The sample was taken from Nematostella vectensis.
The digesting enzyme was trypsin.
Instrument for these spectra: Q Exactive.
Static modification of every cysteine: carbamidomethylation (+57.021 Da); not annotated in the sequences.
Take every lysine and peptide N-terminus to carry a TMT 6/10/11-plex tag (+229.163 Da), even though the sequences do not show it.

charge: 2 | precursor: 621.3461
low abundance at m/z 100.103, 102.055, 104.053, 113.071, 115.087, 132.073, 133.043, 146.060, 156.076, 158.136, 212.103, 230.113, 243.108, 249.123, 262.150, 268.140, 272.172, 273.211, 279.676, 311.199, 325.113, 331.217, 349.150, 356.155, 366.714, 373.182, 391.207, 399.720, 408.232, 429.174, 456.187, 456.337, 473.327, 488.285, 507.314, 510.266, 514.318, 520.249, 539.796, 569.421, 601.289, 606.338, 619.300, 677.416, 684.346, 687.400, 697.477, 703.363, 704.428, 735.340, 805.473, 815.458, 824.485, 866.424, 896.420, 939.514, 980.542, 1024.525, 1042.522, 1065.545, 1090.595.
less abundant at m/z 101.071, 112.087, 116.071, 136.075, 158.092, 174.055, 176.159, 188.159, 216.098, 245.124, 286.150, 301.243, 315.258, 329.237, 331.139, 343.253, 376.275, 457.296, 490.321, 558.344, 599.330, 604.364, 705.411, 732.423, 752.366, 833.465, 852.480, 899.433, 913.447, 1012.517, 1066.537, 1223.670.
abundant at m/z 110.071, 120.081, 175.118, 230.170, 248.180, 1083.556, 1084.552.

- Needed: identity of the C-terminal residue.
  That is arginine (R).

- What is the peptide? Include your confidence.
  VQTFFSQR
Match confidence: 99%

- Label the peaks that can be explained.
  230.170 -> cleaved tag, 175.118 -> y1+, 120.081 -> imm(F), 158.092 -> y1-NH3+, 329.237 -> b1+, 301.243 -> a1+, 558.344 -> b3+, 705.411 -> b4+, 913.447 -> y7+, 101.071 -> imm(Q), 112.087 -> imm(R-NH3), 852.480 -> b5+, 457.296 -> b2+, 286.150 -> y2-NH3+, 939.514 -> b6+, 824.485 -> a5+, 373.182 -> y3-NH3+, 687.400 -> b4-H2O+, 677.416 -> a4+, 896.420 -> y7-NH3+, 520.249 -> y4-NH3+, 684.346 -> y5+

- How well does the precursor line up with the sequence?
  The error is +0.8 ppm relative to the theoretical m/z of 621.3456.

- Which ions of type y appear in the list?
  y1, y5 and y7.

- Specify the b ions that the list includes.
  b1, b2, b3, b4, b5 and b6.

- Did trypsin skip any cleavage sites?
  The peptide contains none.